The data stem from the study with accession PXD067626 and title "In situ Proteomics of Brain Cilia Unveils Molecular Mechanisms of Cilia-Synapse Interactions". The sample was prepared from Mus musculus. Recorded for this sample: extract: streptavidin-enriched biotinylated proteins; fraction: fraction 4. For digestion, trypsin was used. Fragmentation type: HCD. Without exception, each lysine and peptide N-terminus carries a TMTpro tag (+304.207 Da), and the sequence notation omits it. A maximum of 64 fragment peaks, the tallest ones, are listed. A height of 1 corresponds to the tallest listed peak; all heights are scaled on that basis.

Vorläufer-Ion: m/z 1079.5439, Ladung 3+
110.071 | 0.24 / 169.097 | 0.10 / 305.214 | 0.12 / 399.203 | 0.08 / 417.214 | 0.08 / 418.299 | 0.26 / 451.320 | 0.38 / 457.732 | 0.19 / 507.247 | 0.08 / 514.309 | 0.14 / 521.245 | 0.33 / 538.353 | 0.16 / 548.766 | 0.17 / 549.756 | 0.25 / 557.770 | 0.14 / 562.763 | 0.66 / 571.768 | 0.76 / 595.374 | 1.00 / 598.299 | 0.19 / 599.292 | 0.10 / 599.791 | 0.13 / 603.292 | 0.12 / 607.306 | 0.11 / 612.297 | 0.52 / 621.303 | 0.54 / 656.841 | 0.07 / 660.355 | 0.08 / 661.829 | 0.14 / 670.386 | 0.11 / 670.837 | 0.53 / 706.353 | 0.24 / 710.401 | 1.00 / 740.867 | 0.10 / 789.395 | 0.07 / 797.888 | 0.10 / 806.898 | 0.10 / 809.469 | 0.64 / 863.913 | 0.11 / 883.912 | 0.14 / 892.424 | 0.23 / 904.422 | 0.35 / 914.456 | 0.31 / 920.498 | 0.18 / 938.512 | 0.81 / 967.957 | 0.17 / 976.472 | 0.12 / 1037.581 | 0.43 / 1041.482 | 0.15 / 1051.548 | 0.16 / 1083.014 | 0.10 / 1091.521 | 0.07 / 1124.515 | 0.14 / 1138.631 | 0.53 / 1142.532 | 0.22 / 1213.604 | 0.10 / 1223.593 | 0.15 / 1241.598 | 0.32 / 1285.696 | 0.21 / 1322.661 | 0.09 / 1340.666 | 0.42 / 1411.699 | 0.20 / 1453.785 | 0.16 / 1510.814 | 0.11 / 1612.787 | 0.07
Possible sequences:
1) LHDEDHTVVASNNGSAFTVEVDGSK [0.75]
Peak labels:
| m/z | ion |
|---|---|
| 595.374 | y3 |
| 710.401 | y4 |
| 938.512 | y6 |
| 809.469 | y5 |
| 1138.631 | y8 |
| 1037.581 | y7 |
| 451.320 | y1 |
| 914.456 | b5 |
| 418.299 | b1 |
| 110.071 | Imm-H |
| 1285.696 | y9 |
| 457.732 | b5²⁺ |
| 920.498 | y6-H2O |
| 967.957 | b16-NH3²⁺ |
| 538.353 | y2 |
| 305.214 | tag ion |
| 976.472 | b16²⁺ |
| 670.386 | b3 |
| 1091.521 | b18-H2O²⁺ |